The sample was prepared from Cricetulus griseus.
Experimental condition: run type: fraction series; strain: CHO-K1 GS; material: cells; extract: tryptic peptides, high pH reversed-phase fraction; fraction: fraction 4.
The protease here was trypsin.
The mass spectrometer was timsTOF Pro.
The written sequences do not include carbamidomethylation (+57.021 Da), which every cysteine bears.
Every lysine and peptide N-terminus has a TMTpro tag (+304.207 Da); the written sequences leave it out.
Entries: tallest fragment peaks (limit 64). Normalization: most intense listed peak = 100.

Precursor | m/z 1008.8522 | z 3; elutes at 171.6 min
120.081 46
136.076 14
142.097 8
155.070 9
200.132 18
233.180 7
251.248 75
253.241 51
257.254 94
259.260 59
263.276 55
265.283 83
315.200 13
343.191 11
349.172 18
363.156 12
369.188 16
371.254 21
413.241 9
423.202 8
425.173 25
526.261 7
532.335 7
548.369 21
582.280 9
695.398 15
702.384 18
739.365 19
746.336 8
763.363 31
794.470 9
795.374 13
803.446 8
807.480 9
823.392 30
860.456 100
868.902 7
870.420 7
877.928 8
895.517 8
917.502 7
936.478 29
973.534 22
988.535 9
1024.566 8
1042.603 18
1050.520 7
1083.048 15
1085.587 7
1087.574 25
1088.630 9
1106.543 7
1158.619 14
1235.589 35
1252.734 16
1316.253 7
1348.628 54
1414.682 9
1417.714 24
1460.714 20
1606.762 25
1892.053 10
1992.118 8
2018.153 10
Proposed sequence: MGSENLNGQLEEFLANIGTSVQNVR (confidence 0.90)
Modifications: only the fixed ones | Chemical formula: C122[13C]7H211N35[15N]2O44S | Calculated mass: 3023.5307 Da | Matched intensity: 28% | Backbone bonds with an ion: 11 of 24 | Order taken from the database: M1-N5, G8-Q9, L10-E12, F13-L14, S20-R25
Peak labels: [(702.384, "y6"), (803.446, "y7"), (860.456, "y8"), (973.534, "y9"), (1087.574, "y10"), (1158.619, "y11"), (823.392, "b5"), (936.478, "b6"), (1050.520, "b7"), (1235.589, "b9"), (1606.762, "b12"), (343.191, "y6-NH3++"), (1460.714, "b11-NH3"), (120.081, "imm F")]